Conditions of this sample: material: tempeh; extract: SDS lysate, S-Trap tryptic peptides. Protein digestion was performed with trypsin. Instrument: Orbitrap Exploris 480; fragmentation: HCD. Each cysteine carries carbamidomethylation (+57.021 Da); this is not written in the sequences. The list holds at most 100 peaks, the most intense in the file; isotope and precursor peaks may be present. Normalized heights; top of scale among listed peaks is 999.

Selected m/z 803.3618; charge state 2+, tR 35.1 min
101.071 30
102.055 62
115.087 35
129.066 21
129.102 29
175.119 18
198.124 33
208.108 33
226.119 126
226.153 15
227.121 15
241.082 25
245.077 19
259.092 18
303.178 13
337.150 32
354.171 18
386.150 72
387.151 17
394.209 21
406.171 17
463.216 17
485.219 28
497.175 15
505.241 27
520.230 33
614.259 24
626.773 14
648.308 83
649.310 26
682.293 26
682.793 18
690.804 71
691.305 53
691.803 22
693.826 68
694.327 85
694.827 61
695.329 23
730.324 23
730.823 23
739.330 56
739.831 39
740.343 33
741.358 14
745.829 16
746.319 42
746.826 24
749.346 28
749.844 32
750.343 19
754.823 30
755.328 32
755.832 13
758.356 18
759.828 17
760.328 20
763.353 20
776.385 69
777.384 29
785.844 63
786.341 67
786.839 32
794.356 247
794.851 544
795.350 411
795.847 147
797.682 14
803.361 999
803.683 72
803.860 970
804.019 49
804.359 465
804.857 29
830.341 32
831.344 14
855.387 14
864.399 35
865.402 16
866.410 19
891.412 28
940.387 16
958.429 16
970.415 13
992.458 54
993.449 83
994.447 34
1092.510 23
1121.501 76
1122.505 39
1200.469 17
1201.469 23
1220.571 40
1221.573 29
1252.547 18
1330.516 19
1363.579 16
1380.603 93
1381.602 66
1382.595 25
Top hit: QPQCVETDKGCQR
Match confidence: 0.99
Mods: only the fixed ones
Chemical formula: C62H104N22O24S2
Theoretical neutral mass: 1604.7035 Da
Backbone bonds with an ion: 10 of 12
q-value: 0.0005
Observed mass: 1604.709 Da
Stretches of unproven order: D8-K9, G10-C11
Matched peaks: 101.071 a1, 102.055 immonium E, 175.119 y1, 198.124 a2, 208.108 b2-H2O, 226.119 b2, 227.121 b2+i, 303.178 y2, 337.150 b3-NH3, 386.150 internal PQC, 387.151 internal PQC+i, 485.219 internal PQCV, 520.230 y4, 614.259 internal PQCVE, 626.773 y10²⁺, 682.293 y11-NH3²⁺, 682.793 y11-NH3²⁺+i, 690.804 y11²⁺, 691.305 y11²⁺+i, 691.803 y11²⁺+2i, 730.324 y12-H2O²⁺, 730.823 y12-H2O²⁺+i, 739.330 y12²⁺, 739.831 y12²⁺+i, 746.319 y6-NH3, 763.353 y6, 794.356 prec-H2O²⁺, 794.851 prec-NH3²⁺, 795.350 prec-NH3²⁺+i, 795.847 prec-NH3²⁺+2i, 803.361 prec²⁺, 803.860 prec²⁺+i, 804.359 prec²⁺+2i, 804.857 prec²⁺+3i, 864.399 y7, 865.402 y7+i, 940.387 b8-H2O, 993.449 y8, 994.447 y8+i, 1092.510 y9, 1252.547 y10, 1363.579 y11-NH3, 1380.603 y11, 1381.602 y11+i, 1382.595 y11+2i